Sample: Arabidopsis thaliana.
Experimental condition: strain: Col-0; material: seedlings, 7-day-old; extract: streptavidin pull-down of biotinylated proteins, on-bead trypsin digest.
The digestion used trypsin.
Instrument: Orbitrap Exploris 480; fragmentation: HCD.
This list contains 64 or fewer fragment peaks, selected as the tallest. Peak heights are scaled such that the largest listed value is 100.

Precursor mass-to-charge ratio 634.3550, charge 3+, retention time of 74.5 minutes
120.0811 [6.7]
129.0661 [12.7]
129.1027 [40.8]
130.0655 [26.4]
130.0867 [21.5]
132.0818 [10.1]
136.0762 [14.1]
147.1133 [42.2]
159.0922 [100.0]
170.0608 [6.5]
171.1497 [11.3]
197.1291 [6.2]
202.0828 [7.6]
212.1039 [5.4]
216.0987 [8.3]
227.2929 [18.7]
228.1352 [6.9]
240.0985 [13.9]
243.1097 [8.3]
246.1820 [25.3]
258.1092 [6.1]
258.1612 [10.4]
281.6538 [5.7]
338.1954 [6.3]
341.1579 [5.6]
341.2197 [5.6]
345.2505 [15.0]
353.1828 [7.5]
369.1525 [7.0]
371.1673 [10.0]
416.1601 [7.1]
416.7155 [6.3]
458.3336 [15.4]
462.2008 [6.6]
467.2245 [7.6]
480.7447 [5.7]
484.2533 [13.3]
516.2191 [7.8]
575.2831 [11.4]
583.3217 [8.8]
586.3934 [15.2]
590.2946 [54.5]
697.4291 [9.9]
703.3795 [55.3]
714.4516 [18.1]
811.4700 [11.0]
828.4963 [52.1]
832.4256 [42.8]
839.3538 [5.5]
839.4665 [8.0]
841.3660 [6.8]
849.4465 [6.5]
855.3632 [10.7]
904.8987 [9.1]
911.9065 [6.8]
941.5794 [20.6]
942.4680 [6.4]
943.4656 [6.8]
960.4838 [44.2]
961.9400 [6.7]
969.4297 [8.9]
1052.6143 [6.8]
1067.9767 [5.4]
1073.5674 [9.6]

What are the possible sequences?
KPGGSYLEQLNQQLVVK, probability 99%

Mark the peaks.
  129.1027 y1-H2O
  130.0867 y1-NH3
  136.0762 immonium Y
  147.1133 y1
  202.0828 int GGS
  212.1039 int PGG
  228.1352 int LN
  240.0985 int EQ-H2O
  243.1097 int NQ
  246.1820 y2
  258.1092 int EQ
  341.2197 int QLV
  345.2505 y3
  371.1673 int NQQ
  416.7155 b8²⁺
  458.3336 y4
  462.2008 int PGGSY
  480.7447 b9²⁺
  484.2533 int QLNQ
  575.2831 int PGGSYL
  586.3934 y5
  590.2946 b6
  697.4291 y6-NH3
  703.3795 b7
  714.4516 y6
  811.4700 y7-NH3
  828.4963 y7
  832.4256 b8
  941.5794 y8
  942.4680 b9-H2O
  943.4656 b9-H2O M+1
  960.4838 b9
  1052.6143 y9-NH3
  1073.5674 b10